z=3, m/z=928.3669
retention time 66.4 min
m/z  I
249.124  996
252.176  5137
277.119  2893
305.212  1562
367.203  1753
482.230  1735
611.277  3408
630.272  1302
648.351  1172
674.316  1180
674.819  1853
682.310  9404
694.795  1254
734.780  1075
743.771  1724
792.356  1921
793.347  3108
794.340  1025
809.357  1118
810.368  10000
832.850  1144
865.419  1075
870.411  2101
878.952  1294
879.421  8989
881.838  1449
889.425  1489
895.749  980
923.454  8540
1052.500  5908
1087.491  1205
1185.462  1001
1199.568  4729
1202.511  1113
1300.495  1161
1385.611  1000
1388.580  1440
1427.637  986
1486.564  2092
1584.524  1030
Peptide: GAASQAR(+6)GS(ph)DS(ph)EDGEFEIQAEDDAR(+6)
Probability correct: 0.75
Other candidates: GAAS(ph)QAR(+6)GSDS(ph)EDGEFEIQAEDDAR(+6) (prob. 0.25)
Protein match: ATP-dependent RNA helicase DDX54 (DDX54, Q8TDD1)
Taxon: Homo sapiens
Neutral mass: 2782.079 Da
Peak labels for the first candidate: 810.37 -> y7 | 682.31 -> y6 | 923.45 -> y8 | 1052.50 -> y9 | 252.18 -> y2 | 1199.57 -> y10 | 611.28 -> y5 | 793.35 -> y7-NH3 | 277.12 -> internal EF | 1486.56 -> b15-H3PO4 | 792.36 -> y7-H2O | 367.20 -> y3 | 482.23 -> y4 | 889.43 -> b10-H3PO4 | 881.84 -> b17-H3PO4++ | 648.35 -> b7 | 1300.50 -> b13-H3PO4 | 1584.52 -> b15 | 1185.46 -> b12-H3PO4 | 249.12 -> internal EF-CO

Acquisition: This one is from Homo sapiens. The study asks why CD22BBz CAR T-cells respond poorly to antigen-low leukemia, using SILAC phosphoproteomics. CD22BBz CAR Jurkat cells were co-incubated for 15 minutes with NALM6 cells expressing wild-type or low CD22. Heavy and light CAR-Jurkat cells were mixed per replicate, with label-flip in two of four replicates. Experimental condition: strain: Jurkat (CD22BBz CAR clone) co-incubated with NALM6; material: cells; time: 15 min co-incubation; extract: phosphopeptides (TiO2 and Fe-NTA enrichment); fraction: high pH fraction 5. Proteolysis was carried out with trypsin. MS2 spectra: HCD, acquired on Q Exactive HF-X.